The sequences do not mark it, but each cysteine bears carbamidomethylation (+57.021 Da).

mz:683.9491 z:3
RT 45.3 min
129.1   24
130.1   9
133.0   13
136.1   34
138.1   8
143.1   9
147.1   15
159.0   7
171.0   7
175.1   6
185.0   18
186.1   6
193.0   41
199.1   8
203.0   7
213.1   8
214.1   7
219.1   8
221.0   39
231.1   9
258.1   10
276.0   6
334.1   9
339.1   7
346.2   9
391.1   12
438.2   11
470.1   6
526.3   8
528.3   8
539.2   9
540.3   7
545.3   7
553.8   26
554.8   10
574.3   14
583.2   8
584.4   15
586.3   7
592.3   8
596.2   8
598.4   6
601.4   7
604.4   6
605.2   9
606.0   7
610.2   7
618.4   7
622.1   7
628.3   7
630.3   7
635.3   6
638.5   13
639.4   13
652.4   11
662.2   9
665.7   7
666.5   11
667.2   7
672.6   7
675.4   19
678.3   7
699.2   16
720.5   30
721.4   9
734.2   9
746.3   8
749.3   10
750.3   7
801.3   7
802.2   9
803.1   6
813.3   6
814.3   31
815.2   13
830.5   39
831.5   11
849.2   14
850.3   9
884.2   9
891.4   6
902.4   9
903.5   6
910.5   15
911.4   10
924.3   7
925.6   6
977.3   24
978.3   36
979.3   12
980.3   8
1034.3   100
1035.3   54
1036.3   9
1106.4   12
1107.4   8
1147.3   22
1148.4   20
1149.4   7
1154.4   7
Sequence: DDCGYYGIKEDECVNGR - confident
Molecular formula: C83H124N24O33S2
Theoretical neutral mass: 2048.8204 Da
Explained intensity: 24%
Cleavages seen: 11 of 16
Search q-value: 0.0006
Source protein: P-type domain-containing protein (A0A913Y570)
Residues: 45-61
Taxon: Exaiptasia diaphana
Fragment annotation:
imm(Y) 136.1
y1 175.1
a2 203.0
b2-H2O 213.1
b2 231.1
y3 346.2
b3 391.1
y9++ 553.8
y5 605.2
y12++ 720.5
y6 734.2
y13++ 802.2
b7-H2O 813.3
y14++ 830.5
y7 849.2
y7 isotope 850.3
y8 978.3
y8 isotope 979.3
y9 1106.4
y9 isotope 1107.4

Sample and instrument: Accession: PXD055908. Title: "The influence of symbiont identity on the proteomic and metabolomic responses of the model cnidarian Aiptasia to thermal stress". Sample from Exaiptasia diaphana. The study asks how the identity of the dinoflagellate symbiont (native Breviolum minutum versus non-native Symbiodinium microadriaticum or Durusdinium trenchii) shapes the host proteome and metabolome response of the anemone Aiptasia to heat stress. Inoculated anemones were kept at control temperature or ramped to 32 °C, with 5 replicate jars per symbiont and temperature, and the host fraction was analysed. The sample: material: host tissue fraction (symbionts removed). The sample was digested using trypsin. The instrument in this experiment was Orbitrap Fusion Lumos; ions were fragmented by HCD. Fragment masses are of low resolution, good to about 0.5 m/z.